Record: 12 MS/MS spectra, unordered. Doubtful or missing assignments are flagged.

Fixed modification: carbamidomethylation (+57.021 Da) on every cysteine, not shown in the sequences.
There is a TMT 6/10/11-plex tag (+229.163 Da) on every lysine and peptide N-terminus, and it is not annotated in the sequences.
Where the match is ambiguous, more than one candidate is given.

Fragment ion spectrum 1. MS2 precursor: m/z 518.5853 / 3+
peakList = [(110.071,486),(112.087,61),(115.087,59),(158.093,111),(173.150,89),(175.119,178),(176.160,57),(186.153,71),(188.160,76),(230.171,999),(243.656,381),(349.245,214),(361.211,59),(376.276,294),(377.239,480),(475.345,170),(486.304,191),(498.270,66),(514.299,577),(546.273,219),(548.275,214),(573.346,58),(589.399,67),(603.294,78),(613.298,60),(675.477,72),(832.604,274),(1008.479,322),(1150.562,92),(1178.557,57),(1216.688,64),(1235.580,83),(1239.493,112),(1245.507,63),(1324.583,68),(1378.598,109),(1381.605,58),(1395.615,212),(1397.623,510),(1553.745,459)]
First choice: unknown

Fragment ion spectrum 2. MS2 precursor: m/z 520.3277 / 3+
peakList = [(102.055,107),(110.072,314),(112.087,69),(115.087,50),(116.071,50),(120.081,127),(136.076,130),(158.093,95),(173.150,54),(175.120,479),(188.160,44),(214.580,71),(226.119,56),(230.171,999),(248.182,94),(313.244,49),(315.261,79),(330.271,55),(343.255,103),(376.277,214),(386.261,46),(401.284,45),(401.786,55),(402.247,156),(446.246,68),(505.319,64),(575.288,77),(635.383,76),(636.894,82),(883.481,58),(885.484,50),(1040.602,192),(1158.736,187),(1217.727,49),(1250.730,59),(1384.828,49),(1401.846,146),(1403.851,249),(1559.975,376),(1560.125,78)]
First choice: LTKLQDNLR, tentative, 55%
Interpreted peaks:
m/z 112.087: R-NH3 immonium
m/z 158.093: y(1)-NH3
m/z 175.120: y(1)
m/z 230.171: tag ion
m/z 315.261: a(1)
m/z 343.255: b(1)
m/z 401.284: b(3)²⁺
m/z 402.247: y(3)

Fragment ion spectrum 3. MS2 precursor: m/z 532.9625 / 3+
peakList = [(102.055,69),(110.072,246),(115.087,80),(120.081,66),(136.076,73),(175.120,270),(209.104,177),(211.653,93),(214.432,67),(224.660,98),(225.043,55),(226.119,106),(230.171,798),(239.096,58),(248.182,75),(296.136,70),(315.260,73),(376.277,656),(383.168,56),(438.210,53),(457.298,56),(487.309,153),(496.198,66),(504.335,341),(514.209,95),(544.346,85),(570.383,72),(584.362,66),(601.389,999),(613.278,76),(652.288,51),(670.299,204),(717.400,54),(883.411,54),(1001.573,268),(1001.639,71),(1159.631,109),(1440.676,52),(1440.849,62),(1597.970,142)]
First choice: unknown

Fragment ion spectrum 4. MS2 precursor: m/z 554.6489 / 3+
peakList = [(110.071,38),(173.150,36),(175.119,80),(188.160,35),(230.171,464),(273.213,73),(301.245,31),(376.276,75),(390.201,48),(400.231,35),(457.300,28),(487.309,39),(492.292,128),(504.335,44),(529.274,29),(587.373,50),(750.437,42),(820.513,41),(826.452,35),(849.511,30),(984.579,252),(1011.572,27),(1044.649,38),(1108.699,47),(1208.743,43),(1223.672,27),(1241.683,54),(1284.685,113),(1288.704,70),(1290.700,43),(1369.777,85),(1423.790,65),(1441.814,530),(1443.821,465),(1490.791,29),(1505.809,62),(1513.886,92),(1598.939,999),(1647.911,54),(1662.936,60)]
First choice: CTKYM(+15.99)QK, good, 85%
Molecular formula: C64[13C]12H127N14[15N]3O19S2 | Bonds covered: 4 of 6 | Residues the ladder does not order: T2-Y4
Interpreted peaks:
m/z 230.171: tag ion
m/z 376.276: y(1)
m/z 390.201: b(1)
m/z 487.309: y(2)-NH3
m/z 504.335: y(2)
m/z 587.373: y(3)-CH4SO
m/z 750.437: y(4)-CH4SO
m/z 820.513: a(3)
m/z 1011.572: b(4)
m/z 1208.743: y(6)-CH4SO

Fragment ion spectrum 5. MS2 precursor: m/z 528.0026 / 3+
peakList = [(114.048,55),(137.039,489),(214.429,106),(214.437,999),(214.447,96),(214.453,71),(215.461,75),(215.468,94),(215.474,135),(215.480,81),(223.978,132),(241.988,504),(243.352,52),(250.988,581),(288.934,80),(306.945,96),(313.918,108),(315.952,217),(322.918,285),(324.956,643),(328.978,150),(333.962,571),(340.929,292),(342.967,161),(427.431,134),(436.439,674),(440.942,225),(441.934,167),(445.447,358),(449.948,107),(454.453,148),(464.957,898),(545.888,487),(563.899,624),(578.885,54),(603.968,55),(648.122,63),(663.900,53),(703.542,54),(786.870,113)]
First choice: unassigned

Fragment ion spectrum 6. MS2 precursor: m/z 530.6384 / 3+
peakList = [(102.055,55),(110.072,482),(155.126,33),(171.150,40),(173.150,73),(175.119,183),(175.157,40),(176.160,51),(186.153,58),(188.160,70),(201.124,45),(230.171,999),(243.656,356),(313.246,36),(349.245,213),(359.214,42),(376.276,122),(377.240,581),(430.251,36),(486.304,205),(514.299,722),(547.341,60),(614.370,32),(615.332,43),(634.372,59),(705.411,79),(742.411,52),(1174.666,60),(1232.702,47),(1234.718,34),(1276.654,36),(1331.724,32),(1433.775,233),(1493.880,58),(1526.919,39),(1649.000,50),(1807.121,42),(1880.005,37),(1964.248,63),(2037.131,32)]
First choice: unidentified

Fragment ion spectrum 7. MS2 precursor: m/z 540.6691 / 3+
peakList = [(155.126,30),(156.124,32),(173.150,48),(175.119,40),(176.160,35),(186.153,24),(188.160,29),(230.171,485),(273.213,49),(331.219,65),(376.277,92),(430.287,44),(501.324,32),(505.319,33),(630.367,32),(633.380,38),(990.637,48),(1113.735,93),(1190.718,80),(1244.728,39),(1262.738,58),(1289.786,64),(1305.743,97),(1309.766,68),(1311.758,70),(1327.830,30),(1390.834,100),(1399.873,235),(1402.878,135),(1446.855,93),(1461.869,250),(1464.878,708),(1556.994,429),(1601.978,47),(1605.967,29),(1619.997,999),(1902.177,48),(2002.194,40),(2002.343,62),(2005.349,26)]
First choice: TVAEKQEK, good, 90%
Molecular formula: C63[13C]12H129N14[15N]3O21 | Bonds covered: 7 of 7 | Residues the ladder does not order: none
Interpreted peaks:
m/z 230.171: tag ion
m/z 331.219: b(1)
m/z 376.277: y(1)
m/z 430.287: b(2)
m/z 501.324: b(3)
m/z 505.319: y(2)
m/z 630.367: b(4)
m/z 633.380: y(3)
m/z 990.637: y(4)
m/z 1190.718: y(6)
m/z 1244.728: b(7)
m/z 1289.786: y(7)
m/z 1619.997: precursor

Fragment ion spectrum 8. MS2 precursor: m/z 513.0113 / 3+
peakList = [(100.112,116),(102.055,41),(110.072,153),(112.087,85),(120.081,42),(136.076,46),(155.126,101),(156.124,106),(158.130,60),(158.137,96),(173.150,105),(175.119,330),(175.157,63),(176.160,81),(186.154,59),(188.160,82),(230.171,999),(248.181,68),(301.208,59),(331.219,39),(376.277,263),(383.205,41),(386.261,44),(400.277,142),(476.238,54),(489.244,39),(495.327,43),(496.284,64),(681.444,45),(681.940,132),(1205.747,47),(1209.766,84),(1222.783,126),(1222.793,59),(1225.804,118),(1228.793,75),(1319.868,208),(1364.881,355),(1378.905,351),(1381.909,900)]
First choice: no reliable match

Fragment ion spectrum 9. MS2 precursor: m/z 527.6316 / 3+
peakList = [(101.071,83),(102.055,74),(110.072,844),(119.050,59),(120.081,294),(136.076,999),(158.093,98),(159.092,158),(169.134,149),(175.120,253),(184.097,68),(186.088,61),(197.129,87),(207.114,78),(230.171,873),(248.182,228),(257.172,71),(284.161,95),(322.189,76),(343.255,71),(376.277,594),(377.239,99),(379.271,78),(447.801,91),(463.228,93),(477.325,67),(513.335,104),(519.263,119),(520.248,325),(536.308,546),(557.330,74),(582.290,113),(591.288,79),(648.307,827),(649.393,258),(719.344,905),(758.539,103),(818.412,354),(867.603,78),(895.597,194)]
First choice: no peptide assigned

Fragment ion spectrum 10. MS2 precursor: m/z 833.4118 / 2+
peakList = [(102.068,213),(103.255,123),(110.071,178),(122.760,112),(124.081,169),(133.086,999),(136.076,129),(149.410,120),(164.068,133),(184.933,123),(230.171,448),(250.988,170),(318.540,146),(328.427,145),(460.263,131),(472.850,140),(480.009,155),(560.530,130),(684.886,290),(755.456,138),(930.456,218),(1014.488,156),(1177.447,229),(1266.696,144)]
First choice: DYEM(+15.99)VPEPVWR, speculative, 35%
Interpreted peaks:
m/z 136.076: Y immonium
m/z 230.171: tag ion
m/z 460.263: y(3)

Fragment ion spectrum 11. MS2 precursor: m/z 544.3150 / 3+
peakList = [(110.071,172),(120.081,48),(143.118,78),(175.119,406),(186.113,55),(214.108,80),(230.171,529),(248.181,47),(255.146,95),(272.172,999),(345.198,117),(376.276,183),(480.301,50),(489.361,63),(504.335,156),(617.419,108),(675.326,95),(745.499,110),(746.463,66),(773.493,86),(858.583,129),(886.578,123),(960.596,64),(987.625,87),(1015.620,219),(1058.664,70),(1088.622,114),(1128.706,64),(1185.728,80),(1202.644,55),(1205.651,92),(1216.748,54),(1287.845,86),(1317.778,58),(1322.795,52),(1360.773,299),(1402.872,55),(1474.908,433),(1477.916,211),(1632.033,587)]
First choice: DGTVKVWDPR, good, 85%
Molecular formula: C68[13C]8H121N17[15N]2O20 | Bonds covered: 5 of 9 | Residues the ladder does not order: G2-K5, W7-D8
Interpreted peaks:
m/z 175.119: y(1)
m/z 230.171: tag ion
m/z 255.146: y(2)-NH3
m/z 272.172: y(2)
m/z 345.198: b(1)
m/z 480.301: b(5)²⁺
m/z 1058.664: b(6)

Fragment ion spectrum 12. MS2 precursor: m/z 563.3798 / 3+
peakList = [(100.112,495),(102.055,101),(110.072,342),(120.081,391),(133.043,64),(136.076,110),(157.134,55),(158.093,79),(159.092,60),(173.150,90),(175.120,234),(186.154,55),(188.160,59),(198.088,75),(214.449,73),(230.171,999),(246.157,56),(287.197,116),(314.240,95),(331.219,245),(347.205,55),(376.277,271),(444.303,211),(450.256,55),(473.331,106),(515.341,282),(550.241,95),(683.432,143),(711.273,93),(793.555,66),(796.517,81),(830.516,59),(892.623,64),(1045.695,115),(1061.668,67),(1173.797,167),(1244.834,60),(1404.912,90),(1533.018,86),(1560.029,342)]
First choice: no confident match

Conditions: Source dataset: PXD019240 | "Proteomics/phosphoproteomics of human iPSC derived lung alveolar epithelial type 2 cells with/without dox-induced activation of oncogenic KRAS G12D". The sample material stems from Homo sapiens. Proteins were subjected to digestion with trypsin. Measurements were performed with Q Exactive HF-X as the instrument. Where isotope peaks gave a fragment's charge, it was converted to its singly charged m/z.